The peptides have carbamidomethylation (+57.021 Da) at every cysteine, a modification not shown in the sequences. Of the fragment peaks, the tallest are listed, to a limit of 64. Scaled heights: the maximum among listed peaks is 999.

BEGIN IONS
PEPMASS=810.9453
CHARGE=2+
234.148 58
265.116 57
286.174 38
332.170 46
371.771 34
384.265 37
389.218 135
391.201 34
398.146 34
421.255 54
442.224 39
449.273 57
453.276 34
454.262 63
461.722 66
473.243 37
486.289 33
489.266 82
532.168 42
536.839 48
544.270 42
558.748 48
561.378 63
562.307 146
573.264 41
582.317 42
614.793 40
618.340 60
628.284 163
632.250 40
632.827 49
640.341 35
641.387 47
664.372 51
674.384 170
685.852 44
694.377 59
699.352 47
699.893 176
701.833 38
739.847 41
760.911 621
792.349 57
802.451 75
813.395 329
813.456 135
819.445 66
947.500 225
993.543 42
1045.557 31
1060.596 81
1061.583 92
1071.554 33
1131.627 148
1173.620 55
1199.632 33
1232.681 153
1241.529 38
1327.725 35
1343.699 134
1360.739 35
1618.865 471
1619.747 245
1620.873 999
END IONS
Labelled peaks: 234.148 y2 +SK | 819.445 y6 | 947.500 y7 +Q | 1060.596 y8 +L | 1131.627 y9 +A | 1232.681 y10 +T | 1360.739 y11 +Q | 389.218 b3 +LFQ | 674.384 b6 +TAL | 802.451 b7 +Q | 1173.620 b10 +EEI | 694.377 b11++ +K[hydroxyisobutyryl] | 1343.699 y11-NH3 | 473.243 b4-NH3 | 544.270 b5-NH3 | 685.852 b11-NH3++ | 286.174 TAL internal
Top candidate: LFQTALQEEIK[hydroxyisobutyryl]SK 0.75; alternatively LFQTALQEEIKSK[hydroxyisobutyryl] 0.15
The fragments leave the site open.
Organism: Mus musculus

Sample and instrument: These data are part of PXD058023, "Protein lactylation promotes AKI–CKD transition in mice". The sample derives from Mus musculus. The sample: material: kidney. The digest was prepared with trypsin. Instrument of acquisition: timsTOF Pro. Fragment m/z values are singly charged equivalents where a charge could be assigned, and as recorded otherwise.